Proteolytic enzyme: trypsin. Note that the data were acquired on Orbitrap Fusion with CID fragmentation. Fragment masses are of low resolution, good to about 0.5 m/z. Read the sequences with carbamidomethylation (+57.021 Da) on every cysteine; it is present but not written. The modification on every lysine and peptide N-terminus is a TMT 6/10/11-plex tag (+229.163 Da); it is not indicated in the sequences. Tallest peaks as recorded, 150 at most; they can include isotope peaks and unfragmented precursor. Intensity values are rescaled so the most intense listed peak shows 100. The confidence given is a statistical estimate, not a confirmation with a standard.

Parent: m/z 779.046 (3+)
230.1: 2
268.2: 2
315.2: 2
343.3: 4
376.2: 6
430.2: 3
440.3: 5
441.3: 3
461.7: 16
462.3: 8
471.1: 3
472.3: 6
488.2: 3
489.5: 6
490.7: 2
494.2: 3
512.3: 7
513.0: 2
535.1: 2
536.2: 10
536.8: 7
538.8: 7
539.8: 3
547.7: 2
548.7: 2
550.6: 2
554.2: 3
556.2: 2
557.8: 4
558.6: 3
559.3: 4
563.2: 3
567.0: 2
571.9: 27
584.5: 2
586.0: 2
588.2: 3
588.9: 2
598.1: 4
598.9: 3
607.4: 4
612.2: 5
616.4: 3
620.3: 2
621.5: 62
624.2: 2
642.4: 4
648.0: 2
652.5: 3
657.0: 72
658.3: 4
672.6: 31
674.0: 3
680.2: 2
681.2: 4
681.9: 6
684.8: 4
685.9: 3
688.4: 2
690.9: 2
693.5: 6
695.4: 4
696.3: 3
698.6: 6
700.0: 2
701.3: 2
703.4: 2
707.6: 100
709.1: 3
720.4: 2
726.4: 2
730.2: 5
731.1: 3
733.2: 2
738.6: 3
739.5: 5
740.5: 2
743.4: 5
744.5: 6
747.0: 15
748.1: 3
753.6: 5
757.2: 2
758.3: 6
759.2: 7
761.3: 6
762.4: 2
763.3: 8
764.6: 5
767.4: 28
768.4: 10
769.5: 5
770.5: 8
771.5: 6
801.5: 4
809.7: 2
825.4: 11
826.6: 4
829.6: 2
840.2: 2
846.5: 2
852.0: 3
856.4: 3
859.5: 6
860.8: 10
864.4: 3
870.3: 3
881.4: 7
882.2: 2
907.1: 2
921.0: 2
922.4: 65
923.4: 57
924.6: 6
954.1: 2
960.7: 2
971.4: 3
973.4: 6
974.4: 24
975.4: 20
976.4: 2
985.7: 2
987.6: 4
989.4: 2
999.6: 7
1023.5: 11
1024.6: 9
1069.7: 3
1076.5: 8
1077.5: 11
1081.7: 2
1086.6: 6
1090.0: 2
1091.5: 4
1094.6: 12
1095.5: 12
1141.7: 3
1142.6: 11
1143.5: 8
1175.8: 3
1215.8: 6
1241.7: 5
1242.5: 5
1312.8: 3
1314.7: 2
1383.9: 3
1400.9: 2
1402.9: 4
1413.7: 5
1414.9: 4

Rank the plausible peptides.
AENEWDPAVATPGPDFSFR (confident, 99%)

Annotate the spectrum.
y8^2: 461.7
y9^2: 512.3
b7^2: 536.2
b8^2: 571.9
b9^2: 621.5
b10^2: 657.0
y13-18^2: 672.6
b11^2: 707.6
b12-18^2: 747.0
y6: 768.4
y6 M+1: 769.5
y7: 825.4
y7 M+1: 826.6
b5: 859.5
y8: 922.4
b6: 974.4
y9: 1023.5
y10-18: 1076.5
y10-17: 1077.5
y10: 1094.6
b8: 1142.6
b8 M+1: 1143.5
b9: 1241.7
b11: 1413.7
b11 M+1: 1414.9

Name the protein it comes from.
Tandem-95 repeat protein (PAPYR_5670, A0ABQ8UGV0), residues 11 to 29.

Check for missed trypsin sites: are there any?
Missed cleavages: none.

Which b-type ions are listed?
b5, b6, b7, b8, b9, b10 and b11.